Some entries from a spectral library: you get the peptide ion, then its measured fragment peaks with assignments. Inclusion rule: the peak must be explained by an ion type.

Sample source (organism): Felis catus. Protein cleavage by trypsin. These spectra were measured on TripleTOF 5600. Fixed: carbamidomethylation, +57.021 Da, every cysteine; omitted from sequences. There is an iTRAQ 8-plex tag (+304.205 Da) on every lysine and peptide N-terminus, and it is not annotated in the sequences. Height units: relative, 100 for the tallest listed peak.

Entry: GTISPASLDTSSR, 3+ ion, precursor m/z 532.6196
175.121 60 y1
245.127 16 y2-NH3
305.211 18 tag ion
362.230 67 b1
435.295 18 a2
445.276 43 b2-H2O
450.231 58 y4
463.284 100 b2
548.371 16 a3
565.260 49 y5
576.374 33 b3
645.378 34 b4-H2O
663.399 18 b4
678.338 19 y6
765.380 44 y7
836.398 33 y8
Estimated probability: 0.99

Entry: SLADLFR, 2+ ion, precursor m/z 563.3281
158.093 10 y1-NH3
175.120 28 y1
305.162 10 y2-NH3
305.210 12 tag ion
392.239 11 b1
435.271 47 y3
487.312 8 b2-H2O
505.326 10 b2
691.381 29 b4
1125.652 100 prec
Estimated probability: 0.95

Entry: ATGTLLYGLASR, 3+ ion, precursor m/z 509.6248
136.077 68 imm(Y)
158.093 22 y1-NH3
175.120 80 y1
333.190 16 y3
376.249 35 b1
503.289 68 y5
534.314 14 b3
617.350 49 b4-H2O
635.378 28 b4
666.355 100 y6
730.436 17 b5-H2O
748.449 30 b5
779.430 14 y7
Estimated probability: 0.90

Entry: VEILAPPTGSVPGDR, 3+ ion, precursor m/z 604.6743
175.120 29 y1
305.210 22 tag ion
404.278 41 b1
427.190 18 y4-NH3
444.220 37 y4
505.330 12 a2
533.322 100 b2
618.405 11 a3
646.406 60 b3
687.341 16 y7
759.487 32 b4
788.390 30 y8
830.526 15 b5
885.438 41 y9
982.489 15 y10
Estimated probability: 0.99